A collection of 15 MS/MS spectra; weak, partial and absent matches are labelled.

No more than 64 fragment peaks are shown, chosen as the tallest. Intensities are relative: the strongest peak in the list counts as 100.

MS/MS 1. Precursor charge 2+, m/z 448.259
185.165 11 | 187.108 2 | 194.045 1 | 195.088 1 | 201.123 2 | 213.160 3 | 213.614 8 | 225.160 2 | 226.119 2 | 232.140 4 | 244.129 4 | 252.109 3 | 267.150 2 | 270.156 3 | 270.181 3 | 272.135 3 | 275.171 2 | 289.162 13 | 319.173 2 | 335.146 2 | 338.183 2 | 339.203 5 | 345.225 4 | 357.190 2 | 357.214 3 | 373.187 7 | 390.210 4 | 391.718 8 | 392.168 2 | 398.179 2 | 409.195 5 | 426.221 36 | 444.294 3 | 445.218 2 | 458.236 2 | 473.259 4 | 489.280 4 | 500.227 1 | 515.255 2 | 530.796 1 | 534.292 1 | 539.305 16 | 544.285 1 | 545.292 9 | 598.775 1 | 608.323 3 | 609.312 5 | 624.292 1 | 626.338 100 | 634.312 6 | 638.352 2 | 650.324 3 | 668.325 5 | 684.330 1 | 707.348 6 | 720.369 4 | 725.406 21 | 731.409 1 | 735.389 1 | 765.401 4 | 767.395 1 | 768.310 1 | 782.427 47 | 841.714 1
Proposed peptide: LGVSIHNR - confident, 99%
Molecular formula: C38H66N14O11
Calculated monoisotopic mass: 894.5035 Da
Matched intensity: 70%
Protein: Nucleoporin NUP82 (NUP82, P40368)
Cleavage: one end was not made by the enzyme
Order not fixed by the main ion series: N7-R8
Peak labels: 187.108 is int. VS; 201.123 is int. SI; 226.119 is int. GVS-H2O; 244.129 is int. GVS; 252.109 is int. HN; 270.156 is y(4)++; 270.181 is b(3)+; 272.135 is y(2)-NH3+; 289.162 is y(2)+; 338.183 is int. SIH; 339.203 is b(4)-H2O+; 357.214 is b(4)+; 391.718 is y(7)++; 409.195 is y(3)-NH3+; 426.221 is y(3)+; 539.305 is y(4)+; 608.323 is y(5)-H2O+; 609.312 is y(5)-NH3+; 626.338 is y(5)+; 725.406 is y(6)+; 765.401 is y(7)-NH3+; 782.427 is y(7)+

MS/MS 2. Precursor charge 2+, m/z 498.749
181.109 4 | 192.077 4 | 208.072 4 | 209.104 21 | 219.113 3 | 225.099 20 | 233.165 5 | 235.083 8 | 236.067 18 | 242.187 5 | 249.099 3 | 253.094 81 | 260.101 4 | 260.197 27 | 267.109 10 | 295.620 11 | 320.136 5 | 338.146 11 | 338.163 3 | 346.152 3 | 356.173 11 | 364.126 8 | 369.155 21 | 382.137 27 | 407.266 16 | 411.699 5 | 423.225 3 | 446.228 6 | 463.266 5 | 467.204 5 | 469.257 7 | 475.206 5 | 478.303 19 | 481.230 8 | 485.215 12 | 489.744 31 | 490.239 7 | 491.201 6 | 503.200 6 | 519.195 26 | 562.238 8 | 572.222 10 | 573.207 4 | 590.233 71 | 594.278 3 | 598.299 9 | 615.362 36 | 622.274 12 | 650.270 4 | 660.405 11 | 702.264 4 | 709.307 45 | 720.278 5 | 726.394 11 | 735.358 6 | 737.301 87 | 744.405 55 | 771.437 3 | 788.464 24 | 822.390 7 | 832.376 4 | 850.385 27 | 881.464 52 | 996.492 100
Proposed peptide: DHEHAFIK - confident, 99%
Molecular formula: C45H65N13O13
Calculated monoisotopic mass: 995.4825 Da
Matched intensity: 85%
Protein: Coatomer subunit epsilon (SEC28, P40509)
Cleavage: one end was not made by the enzyme
Order not fixed by the main ion series: none
Peak labels: 181.109 is int. HA-CO; 209.104 is int. HA; 219.113 is int. AF; 225.099 is a(2)+; 235.083 is b(2)-H2O+; 242.187 is y(2)-H2O+; 249.099 is int. HE-H2O; 253.094 is b(2)+; 260.101 is b(4)++; 260.197 is y(2)+; 267.109 is int. HE; 295.620 is b(5)++; 320.136 is int. EHA-H2O; 338.146 is int. EHA; 356.173 is int. HAF; 364.126 is b(3)-H2O+; 369.155 is b(6)++; 382.137 is b(3)+; 407.266 is y(3)+; 469.257 is int. HAFI; 475.206 is int. HEHA; 478.303 is y(4)+; 485.215 is int. EHAF; 489.744 is precursor-H2O++; 490.239 is precursor-NH3++; 491.201 is a(4)+; 519.195 is b(4)+; 562.238 is a(5)+; 572.222 is b(5)-H2O+; 590.233 is b(5)+; 615.362 is y(5)+; 709.307 is a(6)+; 726.394 is y(6)-H2O+; 737.301 is b(6)+; 744.405 is y(6)+; 822.390 is a(7)+; 832.376 is b(7)-H2O+; 850.385 is b(7)+; 881.464 is y(7)+; 996.492 is precursor+

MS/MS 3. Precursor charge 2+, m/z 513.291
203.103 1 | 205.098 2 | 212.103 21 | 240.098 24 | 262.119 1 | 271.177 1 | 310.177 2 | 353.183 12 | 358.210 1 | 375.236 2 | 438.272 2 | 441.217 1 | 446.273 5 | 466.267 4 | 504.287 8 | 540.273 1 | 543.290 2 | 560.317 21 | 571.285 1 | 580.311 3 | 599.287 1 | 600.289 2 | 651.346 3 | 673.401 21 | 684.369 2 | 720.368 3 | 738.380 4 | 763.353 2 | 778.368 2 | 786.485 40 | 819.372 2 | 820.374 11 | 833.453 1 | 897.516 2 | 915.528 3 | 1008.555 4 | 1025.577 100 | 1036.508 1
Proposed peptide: QE[-18.0106]LINASIR - likely, 80%
Peak labels: 212.103 is a(2)+; 240.098 is b(2)+; 271.177 is y(2)-NH3+; 353.183 is b(3)+; 358.210 is y(3)-NH3+; 375.236 is y(3)+; 438.272 is a(4)+; 446.273 is y(4)+; 466.267 is b(4)+; 504.287 is precursor-H2O++; 543.290 is y(5)-NH3+; 560.317 is y(5)+; 580.311 is b(5)+; 651.346 is b(6)+; 673.401 is y(6)+; 720.368 is b(7)-H2O+; 738.380 is b(7)+; 786.485 is y(7)+; 833.453 is b(8)-H2O+; 897.516 is y(8)+; 1025.577 is precursor+

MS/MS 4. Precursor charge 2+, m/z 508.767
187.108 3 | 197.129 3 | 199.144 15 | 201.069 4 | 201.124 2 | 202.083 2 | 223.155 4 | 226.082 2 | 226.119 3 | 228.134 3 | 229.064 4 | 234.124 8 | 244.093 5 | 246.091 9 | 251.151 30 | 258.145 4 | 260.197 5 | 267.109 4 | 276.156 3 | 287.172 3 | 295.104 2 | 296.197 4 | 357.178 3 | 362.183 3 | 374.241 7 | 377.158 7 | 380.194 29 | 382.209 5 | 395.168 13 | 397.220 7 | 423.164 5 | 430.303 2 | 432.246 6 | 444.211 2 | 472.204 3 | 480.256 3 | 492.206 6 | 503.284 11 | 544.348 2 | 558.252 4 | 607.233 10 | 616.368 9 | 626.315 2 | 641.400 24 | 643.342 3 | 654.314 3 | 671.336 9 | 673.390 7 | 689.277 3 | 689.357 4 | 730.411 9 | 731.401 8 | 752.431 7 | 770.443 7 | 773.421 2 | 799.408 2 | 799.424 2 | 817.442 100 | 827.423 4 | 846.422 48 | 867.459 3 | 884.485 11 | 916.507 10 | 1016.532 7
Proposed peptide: MNEPNGIIK isolated at M+1 - probable, 90%
Molecular formula: C43H74N12O14S
Calculated monoisotopic mass: 1014.5168 Da
Matched intensity: 14%
Protein: Ribosomal RNA-processing protein 12 (RRP12, Q12754)
Order not fixed by the main ion series: G6-I7, I8-K9
Peak labels: 229.064 is b(2)-NH3+; 246.091 is b(2)+; 260.197 is y(2)+; 430.303 is y(4)+; 544.348 is y(5)+; 641.400 is y(6)+; 752.431 is y(7)-H2O+; 770.443 is y(7)+; 867.459 is y(8)-NH3+; 884.485 is y(8)+

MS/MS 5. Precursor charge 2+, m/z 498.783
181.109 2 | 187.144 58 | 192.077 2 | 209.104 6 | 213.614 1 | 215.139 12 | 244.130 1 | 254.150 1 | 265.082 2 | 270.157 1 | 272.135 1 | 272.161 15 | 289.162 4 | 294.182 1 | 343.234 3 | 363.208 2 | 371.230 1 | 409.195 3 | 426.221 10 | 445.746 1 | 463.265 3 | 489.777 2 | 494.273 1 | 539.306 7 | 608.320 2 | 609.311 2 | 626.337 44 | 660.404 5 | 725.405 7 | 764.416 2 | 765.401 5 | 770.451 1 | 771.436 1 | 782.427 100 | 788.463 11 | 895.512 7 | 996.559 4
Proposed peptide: TLGVSIHNR - confident, 99%
Molecular formula: C42H73N15O13
Calculated monoisotopic mass: 995.5512 Da
Matched intensity: 88%
Protein: Nucleoporin NUP82 (NUP82, P40368)
Cleavage: one end was not made by the enzyme
Order not fixed by the main ion series: N8-R9
Peak labels: 187.144 is a(2)+; 215.139 is b(2)+; 244.130 is int. GVS; 254.150 is b(3)-H2O+; 270.157 is y(4)++; 272.135 is y(2)-NH3+; 272.161 is b(3)+; 289.162 is y(2)+; 343.234 is a(4)+; 363.208 is y(6)++; 371.230 is b(4)+; 409.195 is y(3)-NH3+; 426.221 is y(3)+; 489.777 is precursor-H2O++; 539.306 is y(4)+; 609.311 is y(5)-NH3+; 626.337 is y(5)+; 725.405 is y(6)+; 764.416 is y(7)-H2O+; 765.401 is y(7)-NH3+; 782.427 is y(7)+; 895.512 is y(8)+; 996.559 is precursor+

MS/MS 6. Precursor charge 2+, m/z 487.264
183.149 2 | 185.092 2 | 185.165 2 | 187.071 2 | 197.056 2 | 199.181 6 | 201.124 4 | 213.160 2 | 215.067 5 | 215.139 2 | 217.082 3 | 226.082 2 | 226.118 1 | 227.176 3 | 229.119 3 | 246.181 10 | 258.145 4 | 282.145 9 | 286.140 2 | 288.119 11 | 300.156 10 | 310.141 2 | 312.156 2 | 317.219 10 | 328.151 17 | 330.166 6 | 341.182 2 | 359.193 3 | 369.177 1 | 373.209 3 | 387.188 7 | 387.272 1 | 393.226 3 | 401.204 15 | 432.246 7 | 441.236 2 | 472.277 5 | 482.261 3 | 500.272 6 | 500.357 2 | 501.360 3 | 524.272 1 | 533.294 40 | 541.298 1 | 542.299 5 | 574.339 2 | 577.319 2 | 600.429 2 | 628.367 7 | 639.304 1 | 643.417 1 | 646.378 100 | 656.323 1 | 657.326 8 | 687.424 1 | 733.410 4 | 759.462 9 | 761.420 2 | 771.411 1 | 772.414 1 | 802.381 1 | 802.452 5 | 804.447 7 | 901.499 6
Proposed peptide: [+27.9949]-DAILTDAVK - likely, 80%
Peak labels: 187.071 is a(2)+; 197.056 is b(2)-H2O+; 199.181 is int. IL-CO; 215.067 is b(2)+; 215.139 is int. LT; 217.082 is int. TD; 227.176 is int. IL; 246.181 is y(2)+; 258.145 is y(5)-H2O++; 286.140 is int. DAV; 288.119 is int. TDA; 300.156 is a(3)+; 310.141 is b(3)-H2O+; 312.156 is int. LTD-H2O; 317.219 is y(3)+; 328.151 is b(3)+; 330.166 is int. LTD; 387.188 is int. TDAV; 401.204 is int. LTDA; 432.246 is y(4)+; 441.236 is b(4)+; 524.272 is b(5)-H2O+; 533.294 is y(5)+; 628.367 is y(6)-H2O+; 639.304 is b(6)-H2O+; 646.378 is y(6)+; 759.462 is y(7)+

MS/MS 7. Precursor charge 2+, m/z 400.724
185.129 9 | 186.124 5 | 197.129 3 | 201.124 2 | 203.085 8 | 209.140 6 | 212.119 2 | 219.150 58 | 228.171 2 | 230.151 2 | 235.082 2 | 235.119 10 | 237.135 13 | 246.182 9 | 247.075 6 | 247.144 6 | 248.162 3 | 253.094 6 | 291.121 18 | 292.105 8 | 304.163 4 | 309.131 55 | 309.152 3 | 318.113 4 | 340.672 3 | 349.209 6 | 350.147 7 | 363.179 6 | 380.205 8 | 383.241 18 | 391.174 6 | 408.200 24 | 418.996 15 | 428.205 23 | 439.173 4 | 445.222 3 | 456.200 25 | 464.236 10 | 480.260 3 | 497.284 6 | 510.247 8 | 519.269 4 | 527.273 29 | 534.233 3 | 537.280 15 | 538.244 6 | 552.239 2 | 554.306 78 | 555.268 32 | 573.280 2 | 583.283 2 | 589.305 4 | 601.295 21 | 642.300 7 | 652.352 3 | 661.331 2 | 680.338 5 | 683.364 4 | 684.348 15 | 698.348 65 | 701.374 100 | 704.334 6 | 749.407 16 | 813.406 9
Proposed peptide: VFGNHVK - confident, 99%
Molecular formula: C37H57N11O9
Calculated monoisotopic mass: 799.4341 Da
Matched intensity: 59%
Protein: Nucleoporin NUP159 (NUP159, P40477)
Cleavage: one end was not made by the enzyme
Order not fixed by the main ion series: V6-K7
Peak labels: 209.140 is int. HV-CO; 219.150 is a(2)+; 228.171 is y(2)-H2O+; 237.135 is int. HV; 246.182 is y(2)+; 247.144 is b(2)+; 304.163 is b(3)+; 309.131 is int. GNH; 383.241 is y(3)+; 408.200 is int. GNHV; 456.200 is int. FGNH; 480.260 is y(4)-NH3+; 497.284 is y(4)+; 527.273 is a(5)+; 537.280 is y(5)-NH3+; 538.244 is b(5)-NH3+; 554.306 is y(5)+; 555.268 is b(5)+; 684.348 is y(6)-NH3+; 701.374 is y(6)+

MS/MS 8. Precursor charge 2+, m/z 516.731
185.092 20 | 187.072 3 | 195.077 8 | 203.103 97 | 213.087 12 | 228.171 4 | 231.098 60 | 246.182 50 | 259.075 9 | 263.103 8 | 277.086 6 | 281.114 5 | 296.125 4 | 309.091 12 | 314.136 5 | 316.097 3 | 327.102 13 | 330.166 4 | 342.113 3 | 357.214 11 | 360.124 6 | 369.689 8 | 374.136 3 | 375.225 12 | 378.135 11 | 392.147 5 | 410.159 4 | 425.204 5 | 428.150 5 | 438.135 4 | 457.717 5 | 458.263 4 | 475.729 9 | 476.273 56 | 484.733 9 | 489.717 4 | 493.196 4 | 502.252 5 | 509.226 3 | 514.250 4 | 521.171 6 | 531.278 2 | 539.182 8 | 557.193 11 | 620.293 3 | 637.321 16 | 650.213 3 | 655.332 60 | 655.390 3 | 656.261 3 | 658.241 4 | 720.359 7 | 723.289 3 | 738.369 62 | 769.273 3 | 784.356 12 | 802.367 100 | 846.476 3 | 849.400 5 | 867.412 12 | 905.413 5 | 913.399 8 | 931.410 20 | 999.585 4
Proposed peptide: TEM[+31.9898]YTEVK - likely, 70%
Peak labels: 203.103 is a(2)+; 213.087 is b(2)-H2O+; 228.171 is y(2)-H2O+; 231.098 is b(2)+; 246.182 is y(2)+; 327.102 is int. M[+31.9898]Y; 330.166 is int. TEV; 357.214 is y(3)-H2O+; 375.225 is y(3)+; 428.150 is int. M[+31.9898]YT; 458.263 is y(4)-H2O+; 476.273 is y(4)+; 539.182 is b(4)-H2O+; 557.193 is b(4)+; 658.241 is b(5)+; 769.273 is b(6)-H2O+; 784.356 is y(6)-H2O+; 802.367 is y(6)+; 913.399 is y(7)-H2O+; 931.410 is y(7)+

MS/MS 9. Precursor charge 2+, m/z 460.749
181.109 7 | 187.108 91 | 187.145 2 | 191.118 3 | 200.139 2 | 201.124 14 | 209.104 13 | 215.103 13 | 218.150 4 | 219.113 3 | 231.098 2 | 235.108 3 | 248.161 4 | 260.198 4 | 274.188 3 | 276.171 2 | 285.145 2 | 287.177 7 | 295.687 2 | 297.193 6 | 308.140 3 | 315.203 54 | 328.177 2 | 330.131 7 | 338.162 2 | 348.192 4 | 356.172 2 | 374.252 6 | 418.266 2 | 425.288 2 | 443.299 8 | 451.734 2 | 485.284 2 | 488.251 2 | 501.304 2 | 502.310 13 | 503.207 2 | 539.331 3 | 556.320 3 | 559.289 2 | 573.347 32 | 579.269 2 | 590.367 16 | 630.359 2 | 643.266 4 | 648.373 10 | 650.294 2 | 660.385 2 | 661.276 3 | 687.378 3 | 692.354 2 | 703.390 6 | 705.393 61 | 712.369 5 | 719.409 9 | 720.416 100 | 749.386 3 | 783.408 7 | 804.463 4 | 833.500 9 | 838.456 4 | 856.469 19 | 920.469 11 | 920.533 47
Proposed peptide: DVDFKPAK isolated at M+1 - confident, 99%
Molecular formula: C42H66N10O13
Calculated monoisotopic mass: 918.4811 Da
Matched intensity: 45%
Protein: Acetyl-CoA carboxylase, mitochondrial (HFA1, P32874)
Order not fixed by the main ion series: A7-K8
Peak labels: 187.108 is a(2)+; 200.139 is y(2)-H2O+; 201.124 is y(2)-NH3+; 215.103 is b(2)+; 218.150 is y(2)+; 276.171 is int. FK; 287.177 is y(5)-NH3++; 295.687 is y(5)++; 297.193 is y(3)-H2O+; 315.203 is y(3)+; 330.131 is b(3)+; 425.288 is y(4)-H2O+; 443.299 is y(4)+; 451.734 is precursor-NH3++; 488.251 is int. DFKP; 590.367 is y(5)+; 687.378 is y(6)-H2O+; 705.393 is y(6)+; 804.463 is y(7)+

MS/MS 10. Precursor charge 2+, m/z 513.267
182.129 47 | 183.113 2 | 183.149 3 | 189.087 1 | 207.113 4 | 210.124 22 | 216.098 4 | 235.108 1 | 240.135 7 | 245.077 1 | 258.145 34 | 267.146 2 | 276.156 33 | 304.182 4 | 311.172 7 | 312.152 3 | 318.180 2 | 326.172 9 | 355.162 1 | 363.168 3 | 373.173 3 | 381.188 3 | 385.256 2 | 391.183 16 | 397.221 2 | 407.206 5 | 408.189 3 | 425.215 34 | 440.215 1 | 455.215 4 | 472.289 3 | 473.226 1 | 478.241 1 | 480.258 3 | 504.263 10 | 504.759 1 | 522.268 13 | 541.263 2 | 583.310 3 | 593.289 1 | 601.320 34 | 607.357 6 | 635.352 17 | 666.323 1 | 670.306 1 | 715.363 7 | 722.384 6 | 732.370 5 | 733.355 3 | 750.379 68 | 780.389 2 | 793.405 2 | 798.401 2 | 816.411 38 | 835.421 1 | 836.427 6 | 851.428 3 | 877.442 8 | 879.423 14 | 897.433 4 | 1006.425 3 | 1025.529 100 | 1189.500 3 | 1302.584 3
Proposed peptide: none found

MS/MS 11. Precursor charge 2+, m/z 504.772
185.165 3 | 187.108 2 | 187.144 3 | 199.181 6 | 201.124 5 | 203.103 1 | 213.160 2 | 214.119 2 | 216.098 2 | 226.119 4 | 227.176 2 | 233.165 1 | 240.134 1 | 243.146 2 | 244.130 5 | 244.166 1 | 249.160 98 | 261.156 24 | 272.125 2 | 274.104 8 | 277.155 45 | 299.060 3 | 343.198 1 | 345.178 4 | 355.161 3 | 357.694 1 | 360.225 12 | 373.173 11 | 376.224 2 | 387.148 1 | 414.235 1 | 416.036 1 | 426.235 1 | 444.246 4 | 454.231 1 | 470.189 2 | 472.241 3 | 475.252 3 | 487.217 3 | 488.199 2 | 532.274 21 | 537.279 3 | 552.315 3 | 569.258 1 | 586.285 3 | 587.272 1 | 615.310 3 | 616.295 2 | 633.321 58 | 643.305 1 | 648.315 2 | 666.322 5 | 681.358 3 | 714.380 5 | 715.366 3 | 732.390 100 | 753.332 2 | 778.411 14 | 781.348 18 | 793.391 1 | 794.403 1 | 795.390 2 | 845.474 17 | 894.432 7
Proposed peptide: YLVTGDVNK - confident, 99%
Molecular formula: C45H73N11O15
Calculated monoisotopic mass: 1007.5288 Da
Matched intensity: 78%
Protein: Coatomer subunit alpha (COP1, P53622)
Cleavage: one end was not made by the enzyme
Order not fixed by the main ion series: N8-K9
Peak labels: 185.165 is int. LV-CO; 201.124 is int. VT; 213.160 is int. LV; 214.119 is int. VN; 243.146 is y(2)-H2O+; 244.130 is y(2)-NH3+; 249.160 is a(2)+; 261.156 is y(2)+; 272.125 is int. GDV; 274.104 is int. TGD; 277.155 is b(2)+; 343.198 is y(3)-NH3+; 357.694 is y(7)-H2O++; 360.225 is y(3)+; 373.173 is int. VTGD; 376.224 is b(3)+; 414.235 is y(8)-H2O++; 475.252 is y(4)+; 532.274 is y(5)+; 615.310 is y(6)-H2O+; 616.295 is y(6)-NH3+; 633.321 is y(6)+; 714.380 is y(7)-H2O+; 715.366 is y(7)-NH3+; 732.390 is y(7)+; 845.474 is y(8)+

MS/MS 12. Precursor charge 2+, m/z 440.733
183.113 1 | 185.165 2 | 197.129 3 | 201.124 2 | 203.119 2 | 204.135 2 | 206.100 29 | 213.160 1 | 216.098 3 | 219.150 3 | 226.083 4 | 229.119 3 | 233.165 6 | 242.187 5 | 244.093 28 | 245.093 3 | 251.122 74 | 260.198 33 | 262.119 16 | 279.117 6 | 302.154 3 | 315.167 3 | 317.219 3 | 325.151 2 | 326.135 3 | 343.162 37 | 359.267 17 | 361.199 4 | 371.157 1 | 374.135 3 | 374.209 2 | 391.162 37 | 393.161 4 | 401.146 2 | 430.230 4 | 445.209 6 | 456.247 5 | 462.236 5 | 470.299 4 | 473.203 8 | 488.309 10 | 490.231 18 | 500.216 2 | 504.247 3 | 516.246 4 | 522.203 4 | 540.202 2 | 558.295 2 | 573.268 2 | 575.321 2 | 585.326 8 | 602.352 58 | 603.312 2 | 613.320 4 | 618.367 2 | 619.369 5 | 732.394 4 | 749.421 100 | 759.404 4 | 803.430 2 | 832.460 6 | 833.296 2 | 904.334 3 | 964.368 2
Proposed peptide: MFNEVLK - confident, 99%
Molecular formula: C40H65N9O11S
Calculated monoisotopic mass: 879.4524 Da
Matched intensity: 77%
Protein: Acetyl-CoA carboxylase (ACC1, Q00955)
Cleavage: one end was not made by the enzyme
Order not fixed by the main ion series: L6-K7
Peak labels: 185.165 is int. VL-CO; 201.124 is int. EV-CO; 213.160 is int. VL; 216.098 is int. NE-CO; 226.083 is int. NE-H2O; 229.119 is int. EV; 242.187 is y(2)-H2O+; 244.093 is int. NE; 245.093 is int. NE iso1; 251.122 is a(2)+; 260.198 is y(2)+; 262.119 is int. FN; 279.117 is b(2)+; 325.151 is int. NEV-H2O; 343.162 is int. NEV; 359.267 is y(3)+; 391.162 is int. FNE; 393.161 is b(3)+; 456.247 is int. NEVL; 470.299 is y(4)-H2O+; 488.309 is y(4)+; 490.231 is int. FNEV; 522.203 is b(4)+; 585.326 is y(5)-NH3+; 602.352 is y(5)+; 732.394 is y(6)-NH3+; 749.421 is y(6)+

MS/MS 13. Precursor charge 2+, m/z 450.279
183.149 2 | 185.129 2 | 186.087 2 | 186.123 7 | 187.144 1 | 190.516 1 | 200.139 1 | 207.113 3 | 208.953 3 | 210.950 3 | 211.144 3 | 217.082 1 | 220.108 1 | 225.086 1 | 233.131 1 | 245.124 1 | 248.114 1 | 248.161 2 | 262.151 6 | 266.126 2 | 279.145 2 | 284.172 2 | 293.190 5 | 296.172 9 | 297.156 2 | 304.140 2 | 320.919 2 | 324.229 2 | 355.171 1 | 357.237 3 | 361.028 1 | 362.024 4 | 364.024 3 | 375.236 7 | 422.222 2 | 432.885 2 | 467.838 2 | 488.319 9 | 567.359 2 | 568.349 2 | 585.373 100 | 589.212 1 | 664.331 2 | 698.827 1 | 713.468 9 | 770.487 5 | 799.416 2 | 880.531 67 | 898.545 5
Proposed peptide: QGKPLLSR isolated at M+1 - likely, 80%; alternatively QGKPLISR isolated at M+1 - unlikely, 15%
Mass alone cannot separate the I and L versions.
Peak labels, taking the likeliest candidate: 183.149 is int. PL-CO; 186.087 is b(2)+; 186.123 is int. GK; 211.144 is int. PL; 245.124 is y(2)-NH3+; 262.151 is y(2)+; 293.190 is y(5)++; 296.172 is b(3)-H2O+; 297.156 is b(3)-NH3+; 324.229 is int. PLL; 357.237 is y(6)++; 375.236 is y(3)+; 488.319 is y(4)+; 567.359 is y(5)-H2O+; 568.349 is y(5)-NH3+; 585.373 is y(5)+; 713.468 is y(6)+; 770.487 is y(7)+; 898.545 is precursor+

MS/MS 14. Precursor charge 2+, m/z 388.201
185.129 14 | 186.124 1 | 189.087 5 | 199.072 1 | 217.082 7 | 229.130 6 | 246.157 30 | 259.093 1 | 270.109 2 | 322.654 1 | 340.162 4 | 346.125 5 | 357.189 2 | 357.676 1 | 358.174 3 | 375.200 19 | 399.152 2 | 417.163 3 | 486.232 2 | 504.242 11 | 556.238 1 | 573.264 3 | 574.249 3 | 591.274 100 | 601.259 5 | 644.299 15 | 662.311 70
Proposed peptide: LASEEAR - confident, 99%
Molecular formula: C31H54N10O13
Calculated monoisotopic mass: 774.3872 Da
Matched intensity: 95%
Protein: Acetyl-CoA carboxylase (ACC1, Q00955)
Cleavage: one end was not made by the enzyme
Order not fixed by the main ion series: A6-R7
Peak labels: 185.129 is b(2)+; 189.087 is int. SE-CO; 199.072 is int. SE-H2O; 217.082 is int. SE; 229.130 is y(2)-NH3+; 246.157 is y(2)+; 259.093 is int. EE; 322.654 is y(6)-H2O++; 346.125 is int. SEE; 357.189 is y(3)-H2O+; 358.174 is y(3)-NH3+; 375.200 is y(3)+; 417.163 is int. ASEE; 486.232 is y(4)-H2O+; 504.242 is y(4)+; 573.264 is y(5)-H2O+; 574.249 is y(5)-NH3+; 591.274 is y(5)+; 644.299 is y(6)-H2O+; 662.311 is y(6)+

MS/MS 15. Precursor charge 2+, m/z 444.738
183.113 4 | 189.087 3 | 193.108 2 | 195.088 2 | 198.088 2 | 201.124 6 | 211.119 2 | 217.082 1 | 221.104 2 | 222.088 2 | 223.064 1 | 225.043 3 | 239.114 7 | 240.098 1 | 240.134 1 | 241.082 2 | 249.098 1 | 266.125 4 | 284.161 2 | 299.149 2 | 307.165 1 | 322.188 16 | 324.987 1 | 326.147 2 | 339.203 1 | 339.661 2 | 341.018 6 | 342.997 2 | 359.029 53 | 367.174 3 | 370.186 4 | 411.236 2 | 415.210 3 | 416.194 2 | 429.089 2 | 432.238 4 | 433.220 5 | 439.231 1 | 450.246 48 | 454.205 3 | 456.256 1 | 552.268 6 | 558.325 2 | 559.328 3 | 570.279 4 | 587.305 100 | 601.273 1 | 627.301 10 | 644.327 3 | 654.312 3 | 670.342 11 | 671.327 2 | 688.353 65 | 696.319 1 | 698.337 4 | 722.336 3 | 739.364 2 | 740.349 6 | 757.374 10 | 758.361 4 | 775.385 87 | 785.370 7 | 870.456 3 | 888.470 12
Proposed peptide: LSTHQFR - confident, 99%
Molecular formula: C39H61N13O11
Calculated monoisotopic mass: 887.4613 Da
Matched intensity: 73%
Protein: Nucleoporin NUP159 (NUP159, P40477)
Cleavage: one end was not made by the enzyme
Order not fixed by the main ion series: F6-R7
Peak labels: 183.113 is b(2)-H2O+; 189.087 is int. ST; 201.124 is b(2)+; 211.119 is int. TH-CO; 221.104 is int. TH-H2O; 239.114 is int. TH; 266.125 is int. HQ; 284.161 is b(3)-H2O+; 322.188 is y(2)+; 326.147 is int. STH; 367.174 is int. THQ; 411.236 is a(4)+; 432.238 is y(3)-H2O+; 433.220 is y(3)-NH3+; 439.231 is b(4)+; 450.246 is y(3)+; 454.205 is int. STHQ; 570.279 is y(4)-NH3+; 587.305 is y(4)+; 670.342 is y(5)-H2O+; 671.327 is y(5)-NH3+; 688.353 is y(5)+; 757.374 is y(6)-H2O+; 758.361 is y(6)-NH3+; 775.385 is y(6)+; 888.470 is precursor+

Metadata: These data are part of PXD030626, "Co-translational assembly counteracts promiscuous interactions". Sample source (organism): Saccharomyces cerevisiae. Strep-Tactin affinity pull-down eluates reduced (TCEP), alkylated (IAA), S-trap tryptic digestion, OASIS desalting; nano-LC C18 (50 cm) 90 min gradient, data-dependent HCD on Orbitrap Fusion Lumos. Protease used: trypsin. The instrument in this experiment was Orbitrap Fusion Lumos. These are deconvoluted peaks, so an ion of higher charge, the precursor included, can appear at its 1+ m/z.